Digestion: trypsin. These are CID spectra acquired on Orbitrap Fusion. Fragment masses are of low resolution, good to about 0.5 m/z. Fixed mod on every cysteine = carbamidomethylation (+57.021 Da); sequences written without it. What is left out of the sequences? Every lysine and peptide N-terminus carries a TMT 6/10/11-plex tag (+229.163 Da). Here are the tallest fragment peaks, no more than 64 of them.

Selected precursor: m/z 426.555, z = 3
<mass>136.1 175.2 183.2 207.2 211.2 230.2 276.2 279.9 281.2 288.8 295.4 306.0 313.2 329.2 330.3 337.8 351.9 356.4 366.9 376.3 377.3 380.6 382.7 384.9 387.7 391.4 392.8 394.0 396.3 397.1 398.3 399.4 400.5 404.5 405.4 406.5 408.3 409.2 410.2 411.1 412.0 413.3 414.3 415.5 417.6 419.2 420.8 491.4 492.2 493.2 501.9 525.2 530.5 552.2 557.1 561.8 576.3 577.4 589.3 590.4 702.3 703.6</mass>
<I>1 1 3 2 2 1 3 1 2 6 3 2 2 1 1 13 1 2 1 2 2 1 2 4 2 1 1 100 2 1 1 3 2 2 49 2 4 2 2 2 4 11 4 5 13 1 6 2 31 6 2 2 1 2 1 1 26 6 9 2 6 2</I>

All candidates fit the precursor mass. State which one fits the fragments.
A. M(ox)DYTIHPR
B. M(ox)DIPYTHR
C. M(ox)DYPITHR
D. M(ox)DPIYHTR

D, sequence M(ox)DPIYHTR. Match counts for b and y ions: 7 for A, 10 for B, 7 for C and 13 for D.

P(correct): 99%
Annotation: {"y6++": 394.0, "b2": 492.2, "y4": 576.3, "y3": 413.3, "b3": 589.3, "b4": 702.3, "y4++": 288.8, "y4 13C": 577.4, "b2 13C": 493.2, "y3 13C": 414.3, "y2": 276.2, "b7++": 552.2, "b6++": 501.9, "b3 13C": 590.4}